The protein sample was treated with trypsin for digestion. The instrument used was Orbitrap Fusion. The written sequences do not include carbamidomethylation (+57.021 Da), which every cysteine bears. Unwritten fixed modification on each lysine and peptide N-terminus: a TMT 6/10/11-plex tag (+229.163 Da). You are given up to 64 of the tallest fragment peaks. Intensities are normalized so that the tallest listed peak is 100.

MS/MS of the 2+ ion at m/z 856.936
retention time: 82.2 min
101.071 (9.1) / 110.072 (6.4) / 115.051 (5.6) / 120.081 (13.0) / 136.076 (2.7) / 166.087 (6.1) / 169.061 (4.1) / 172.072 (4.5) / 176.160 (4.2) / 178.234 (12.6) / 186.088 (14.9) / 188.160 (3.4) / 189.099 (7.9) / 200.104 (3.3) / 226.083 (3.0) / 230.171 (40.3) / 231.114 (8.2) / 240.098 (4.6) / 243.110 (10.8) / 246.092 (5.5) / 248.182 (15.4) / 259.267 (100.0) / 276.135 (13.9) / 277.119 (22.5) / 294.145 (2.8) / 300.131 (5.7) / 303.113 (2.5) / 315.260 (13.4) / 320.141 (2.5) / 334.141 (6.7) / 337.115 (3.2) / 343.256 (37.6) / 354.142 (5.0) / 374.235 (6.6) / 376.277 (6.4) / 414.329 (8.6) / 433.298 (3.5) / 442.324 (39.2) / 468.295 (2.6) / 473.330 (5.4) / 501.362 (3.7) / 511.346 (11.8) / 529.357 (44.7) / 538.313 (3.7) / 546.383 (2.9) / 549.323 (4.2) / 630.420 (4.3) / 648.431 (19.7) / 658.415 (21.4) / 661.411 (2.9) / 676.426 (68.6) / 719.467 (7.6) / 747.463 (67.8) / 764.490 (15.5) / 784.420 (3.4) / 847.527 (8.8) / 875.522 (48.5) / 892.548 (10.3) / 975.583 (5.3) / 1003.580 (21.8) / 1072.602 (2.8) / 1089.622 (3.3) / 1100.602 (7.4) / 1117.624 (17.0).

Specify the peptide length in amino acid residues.
Residue count: 14.

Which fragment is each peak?
166.09: y1 +F, 294.15: y2 +Q, 343.26: b1 +L, 442.32: b2 +V, 529.36: b3 +S, 676.43: b4 +F, 747.46: b5 +A, 875.52: b6 +Q, 1003.58: b7 +Q, 1117.62: b8 +N, 276.14: y2-H2O, 277.12: y2-NH3, 334.14: y3-NH3, 511.35: b3-H2O, 658.42: b4-H2O, 1100.60: b8-NH3, 315.26: a1, 414.33: a2, 501.36: a3, 648.43: a4, 719.47: a5, 847.53: a6, 975.58: a7, 1089.62: a8, 115.05: internal GG, 172.07: internal GGG, 186.09: internal GQ, 200.10: internal AQ, 243.11: internal QN, 246.09: internal NM, 300.13: internal GGGQ, 303.11: internal NMG, 101.07: imm Q, 120.08: imm F, 230.17: cleaved tag

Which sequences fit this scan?
#1 LVSFAQQNMGGGQF, 0.99

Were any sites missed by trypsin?
No site was missed.

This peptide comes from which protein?
Small, acid-soluble spore protein A (sspA, P04831), residues 56 to 69.

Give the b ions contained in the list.
b1, b2, b3, b4, b5, b6, b7 and b8.

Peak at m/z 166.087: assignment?
m/z 166.087 is labelled y1, which refers to the last residue (F), charge 1+.